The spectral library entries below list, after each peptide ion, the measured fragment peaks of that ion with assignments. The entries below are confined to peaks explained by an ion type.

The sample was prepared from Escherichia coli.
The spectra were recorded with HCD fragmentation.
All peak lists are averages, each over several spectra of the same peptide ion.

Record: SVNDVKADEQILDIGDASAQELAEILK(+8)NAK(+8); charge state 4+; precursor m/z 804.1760
101.071	341	immonium Q
102.055	144	immonium E
137.116	552	y1-H2O
155.127	287	y1
159.112	999	a2
187.107	345	b2
226.164	102	y2
244.092	174	internal GDA
284.123	93	b3-NH3
301.149	101	b3
323.180	119	y3-NH3
340.206	277	y3
398.164	103	b4-H2O
416.176	228	b4
476.315	272	y4
515.246	97	b5
589.399	250	y5
702.482	147	y6
831.525	135	y7
837.459	93	y16(2+)
837.955	108	y16(2+)+i
902.563	248	y8
1015.646	164	y9
1144.688	144	y10
Probability: 99%